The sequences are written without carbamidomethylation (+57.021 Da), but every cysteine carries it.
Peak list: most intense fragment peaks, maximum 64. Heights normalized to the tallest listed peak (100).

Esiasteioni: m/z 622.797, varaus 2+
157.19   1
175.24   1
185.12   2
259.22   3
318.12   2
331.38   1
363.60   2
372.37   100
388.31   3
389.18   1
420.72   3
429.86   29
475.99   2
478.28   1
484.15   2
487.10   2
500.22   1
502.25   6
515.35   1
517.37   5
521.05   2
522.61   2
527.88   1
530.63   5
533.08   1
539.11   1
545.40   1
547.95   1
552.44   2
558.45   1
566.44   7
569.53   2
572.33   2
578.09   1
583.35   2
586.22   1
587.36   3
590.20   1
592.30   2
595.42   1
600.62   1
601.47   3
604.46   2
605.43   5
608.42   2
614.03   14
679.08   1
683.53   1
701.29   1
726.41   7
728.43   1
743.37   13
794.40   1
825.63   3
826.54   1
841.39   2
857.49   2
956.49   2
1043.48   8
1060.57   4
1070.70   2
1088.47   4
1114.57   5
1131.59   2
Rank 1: IASDDPEERGR
Chance of being right: 0.99
Matched intensity: 71%
Bonds covered: 6 of 10
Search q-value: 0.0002
Matched peaks: 372.37 = y6++ | 388.31 = y3 | 420.72 = y7-H2O++ | 429.86 = y7++ | 502.25 = b5 | 517.37 = y4 | 566.44 = y10++ | 614.03 = prec-H2O++ | 726.41 = y6-NH3 | 743.37 = y6 | 841.39 = y7-NH3 | 857.49 = b8 | 956.49 = y8-NH3 | 1043.48 = y9-NH3 | 1060.57 = y9 | 1114.57 = y10-NH3 | 1131.59 = y10

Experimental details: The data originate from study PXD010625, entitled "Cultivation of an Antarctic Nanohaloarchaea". Peptides were generated by digestion with trypsin. Measured on Orbitrap Fusion Lumos. Fragment m/z values are accurate only to about 0.5.